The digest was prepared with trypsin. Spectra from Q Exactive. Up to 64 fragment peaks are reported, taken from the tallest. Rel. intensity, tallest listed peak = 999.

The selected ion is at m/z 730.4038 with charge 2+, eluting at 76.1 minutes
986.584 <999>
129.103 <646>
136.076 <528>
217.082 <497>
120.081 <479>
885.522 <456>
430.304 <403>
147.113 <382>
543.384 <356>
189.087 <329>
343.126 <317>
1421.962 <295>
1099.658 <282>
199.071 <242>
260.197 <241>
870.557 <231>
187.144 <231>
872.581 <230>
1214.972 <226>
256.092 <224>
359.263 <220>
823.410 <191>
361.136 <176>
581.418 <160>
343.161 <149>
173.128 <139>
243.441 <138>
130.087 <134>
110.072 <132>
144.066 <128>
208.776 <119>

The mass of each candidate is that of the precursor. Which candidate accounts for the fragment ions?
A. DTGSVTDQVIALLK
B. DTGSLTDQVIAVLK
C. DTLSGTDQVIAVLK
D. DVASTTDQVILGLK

B, i.e. DTGSLTDQVIAVLK.

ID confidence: 0.99
Fragment assignments: 129.103 y1-H2O, 130.087 y1-NH3, 147.113 y1, 189.087 a2, 199.071 b2-H2O, 217.082 b2, 256.092 b3-H2O, 260.197 y2, 343.126 b4-H2O, 343.161 internal-DQV, 359.263 y3, 361.136 b4, 430.304 y4, 543.384 y5, 986.584 y9, 1099.658 y10